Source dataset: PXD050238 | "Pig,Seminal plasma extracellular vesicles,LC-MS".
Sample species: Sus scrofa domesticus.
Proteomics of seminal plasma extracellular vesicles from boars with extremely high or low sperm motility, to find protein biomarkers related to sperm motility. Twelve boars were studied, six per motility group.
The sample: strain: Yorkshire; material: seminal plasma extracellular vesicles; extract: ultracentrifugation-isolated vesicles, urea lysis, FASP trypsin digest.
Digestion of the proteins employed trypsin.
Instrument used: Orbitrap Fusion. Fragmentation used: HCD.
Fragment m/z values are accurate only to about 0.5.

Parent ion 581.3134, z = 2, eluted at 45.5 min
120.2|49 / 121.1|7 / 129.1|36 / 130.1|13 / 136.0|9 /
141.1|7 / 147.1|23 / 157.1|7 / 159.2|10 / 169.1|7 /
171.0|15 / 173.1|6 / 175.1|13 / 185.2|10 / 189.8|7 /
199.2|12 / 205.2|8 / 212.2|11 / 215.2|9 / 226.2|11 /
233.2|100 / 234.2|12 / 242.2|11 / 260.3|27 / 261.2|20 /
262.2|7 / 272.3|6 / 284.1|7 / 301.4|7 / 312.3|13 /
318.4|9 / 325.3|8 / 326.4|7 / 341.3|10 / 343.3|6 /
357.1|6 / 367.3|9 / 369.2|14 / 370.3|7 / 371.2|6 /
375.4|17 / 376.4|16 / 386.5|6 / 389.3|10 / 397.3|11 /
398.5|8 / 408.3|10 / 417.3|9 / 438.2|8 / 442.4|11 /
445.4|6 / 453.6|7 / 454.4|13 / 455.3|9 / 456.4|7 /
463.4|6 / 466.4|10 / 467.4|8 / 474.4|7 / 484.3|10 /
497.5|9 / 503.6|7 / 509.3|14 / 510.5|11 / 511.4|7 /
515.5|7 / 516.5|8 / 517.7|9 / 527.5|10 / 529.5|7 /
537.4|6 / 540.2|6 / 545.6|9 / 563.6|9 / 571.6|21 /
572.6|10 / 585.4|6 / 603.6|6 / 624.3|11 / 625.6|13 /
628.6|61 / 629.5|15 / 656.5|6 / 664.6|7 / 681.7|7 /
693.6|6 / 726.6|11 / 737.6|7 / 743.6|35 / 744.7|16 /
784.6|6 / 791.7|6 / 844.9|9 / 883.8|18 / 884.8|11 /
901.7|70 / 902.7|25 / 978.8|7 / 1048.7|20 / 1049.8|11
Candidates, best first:
1) IFGTN[+0.9840]GPVDLK | highly likely, 95%
Modified residues: deamidation on N5
Calculated monoisotopic mass: 1160.6077 Da
Precursor error: +3.9 ppm
Explained intensity: 37%
Cleavages seen: 10 of 10
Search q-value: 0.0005
Order not shown by the fragments: none
Interpreted peaks: 120.2 -> imm. F; 147.1 -> y1+; 233.2 -> a2+; 260.3 -> y2+; 318.4 -> b3+; 375.4 -> y3+; 474.4 -> y4+; 571.6 -> y5+; 628.6 -> y6+; 629.5 -> y6+ isotope; 743.6 -> y7+; 744.7 -> y7+ isotope; 901.7 -> y9+; 1048.7 -> y10+; 1049.8 -> y10+ isotope